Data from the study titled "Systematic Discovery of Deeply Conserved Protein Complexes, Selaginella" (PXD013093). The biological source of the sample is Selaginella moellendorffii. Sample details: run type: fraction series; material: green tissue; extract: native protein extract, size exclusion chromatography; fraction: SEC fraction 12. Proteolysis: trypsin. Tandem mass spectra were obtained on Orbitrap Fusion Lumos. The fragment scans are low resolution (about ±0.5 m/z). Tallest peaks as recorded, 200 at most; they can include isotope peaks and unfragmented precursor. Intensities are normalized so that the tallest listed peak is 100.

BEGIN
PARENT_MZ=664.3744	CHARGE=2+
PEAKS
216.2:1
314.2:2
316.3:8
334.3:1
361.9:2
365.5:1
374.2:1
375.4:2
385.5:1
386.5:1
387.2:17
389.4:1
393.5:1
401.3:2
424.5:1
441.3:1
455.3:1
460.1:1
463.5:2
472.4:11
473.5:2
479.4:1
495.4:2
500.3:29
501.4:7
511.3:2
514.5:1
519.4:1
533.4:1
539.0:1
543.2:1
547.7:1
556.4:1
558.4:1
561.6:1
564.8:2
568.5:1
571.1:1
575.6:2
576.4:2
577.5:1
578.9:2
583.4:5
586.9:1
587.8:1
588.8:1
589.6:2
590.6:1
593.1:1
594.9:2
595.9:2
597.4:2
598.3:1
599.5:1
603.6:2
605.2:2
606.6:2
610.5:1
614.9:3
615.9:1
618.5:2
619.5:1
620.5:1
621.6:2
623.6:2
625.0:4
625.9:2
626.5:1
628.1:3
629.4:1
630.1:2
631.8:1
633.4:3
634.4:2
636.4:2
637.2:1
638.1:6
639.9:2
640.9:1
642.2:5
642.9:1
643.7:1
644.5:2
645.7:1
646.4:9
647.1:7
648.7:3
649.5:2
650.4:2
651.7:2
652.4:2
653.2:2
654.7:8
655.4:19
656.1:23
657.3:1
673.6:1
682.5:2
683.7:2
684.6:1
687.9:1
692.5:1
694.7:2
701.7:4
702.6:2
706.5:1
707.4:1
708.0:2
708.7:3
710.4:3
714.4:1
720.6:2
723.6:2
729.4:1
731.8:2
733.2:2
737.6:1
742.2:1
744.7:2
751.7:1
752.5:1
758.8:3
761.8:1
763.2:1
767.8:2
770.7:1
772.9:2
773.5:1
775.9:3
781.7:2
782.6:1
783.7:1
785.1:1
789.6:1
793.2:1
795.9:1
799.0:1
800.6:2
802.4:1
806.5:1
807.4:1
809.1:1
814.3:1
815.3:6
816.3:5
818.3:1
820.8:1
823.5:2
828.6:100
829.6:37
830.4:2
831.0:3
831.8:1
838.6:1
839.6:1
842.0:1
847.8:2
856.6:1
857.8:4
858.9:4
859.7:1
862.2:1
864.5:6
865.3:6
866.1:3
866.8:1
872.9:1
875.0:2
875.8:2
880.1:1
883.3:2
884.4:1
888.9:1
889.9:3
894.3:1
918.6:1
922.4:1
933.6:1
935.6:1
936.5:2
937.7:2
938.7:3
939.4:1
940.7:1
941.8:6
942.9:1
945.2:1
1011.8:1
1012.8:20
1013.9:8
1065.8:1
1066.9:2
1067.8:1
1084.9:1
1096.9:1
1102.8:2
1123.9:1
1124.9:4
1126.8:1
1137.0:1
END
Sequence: WEAIPLGPFLGK - 99%
Mods: none
Molecular formula: C66H98N14O15
Calculated monoisotopic mass: 1326.7336 Da
Error: +0.5 ppm
Share of listed intensity explained: 44%
Cleavages seen: 5 of 11
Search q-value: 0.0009
Observed mass: 1326.734 Da
Residues the ladder does not order: W1-E2, P5-L6, G7-P8, F9-K12
Peak identities: 316.3 b2+ | 387.2 b3+ | 472.4 a4+ | 500.3 b4+ | 501.4 b4+ 13C | 618.5 y6+ | 655.4 precursor-H2O++ | 710.4 b6+ | 828.6 y8+ | 829.6 y8+ 13C | 864.5 b8+ | 941.8 y9+ | 942.9 y9+ 13C | 1012.8 y10+ | 1013.9 y10+ 13C